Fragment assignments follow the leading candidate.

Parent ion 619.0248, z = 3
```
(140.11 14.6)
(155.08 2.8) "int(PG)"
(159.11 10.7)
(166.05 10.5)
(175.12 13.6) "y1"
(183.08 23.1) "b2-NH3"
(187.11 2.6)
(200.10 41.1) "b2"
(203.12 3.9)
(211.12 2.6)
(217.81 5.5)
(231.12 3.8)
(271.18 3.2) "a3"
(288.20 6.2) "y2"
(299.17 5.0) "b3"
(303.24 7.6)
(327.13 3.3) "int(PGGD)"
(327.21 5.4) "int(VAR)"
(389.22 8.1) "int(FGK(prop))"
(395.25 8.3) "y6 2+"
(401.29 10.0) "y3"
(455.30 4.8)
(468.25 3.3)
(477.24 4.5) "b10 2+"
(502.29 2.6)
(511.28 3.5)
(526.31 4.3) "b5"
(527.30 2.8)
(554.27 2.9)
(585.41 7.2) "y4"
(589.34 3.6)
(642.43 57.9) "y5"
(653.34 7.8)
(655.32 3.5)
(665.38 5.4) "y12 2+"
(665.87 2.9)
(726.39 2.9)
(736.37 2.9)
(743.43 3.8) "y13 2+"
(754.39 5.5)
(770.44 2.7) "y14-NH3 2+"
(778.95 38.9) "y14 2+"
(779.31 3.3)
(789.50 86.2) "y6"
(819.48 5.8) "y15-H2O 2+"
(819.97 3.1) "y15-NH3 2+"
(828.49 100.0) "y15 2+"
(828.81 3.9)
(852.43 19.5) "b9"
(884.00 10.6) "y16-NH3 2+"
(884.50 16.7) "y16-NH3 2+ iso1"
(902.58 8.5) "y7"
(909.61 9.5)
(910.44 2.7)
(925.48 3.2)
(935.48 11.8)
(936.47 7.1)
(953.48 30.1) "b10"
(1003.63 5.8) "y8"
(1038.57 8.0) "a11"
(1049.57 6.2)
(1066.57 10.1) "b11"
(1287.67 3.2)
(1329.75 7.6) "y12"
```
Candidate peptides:
1. AQVARPGGDTIFGK(prop)IIR (confidence 90%)
Calculated mass: 1854.0476 Da
Mass error: +2.7 ppm
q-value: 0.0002
Protein: Adenosine 5'-monophosphoramidase HINT1 (HINT1, P49773)
Precursor neutral mass: 1854.053 Da
Stretches of unproven order: A1-Q2, P6-D9

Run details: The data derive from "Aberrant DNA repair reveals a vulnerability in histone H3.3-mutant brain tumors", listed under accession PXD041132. Biological source: Homo sapiens. Total extracts run on SDS-PAGE; histone and SNAP-H3.3 bands excised, propionylated, trypsin digested, C8 StageTip cleaned; C18 nanoLC 50-min gradient, Q Exactive HF DDA top10. The sample: run type: blank. The protease here was trypsin. The peptide ions were fragmented by HCD; the mass spectrometer was Q Exactive HF.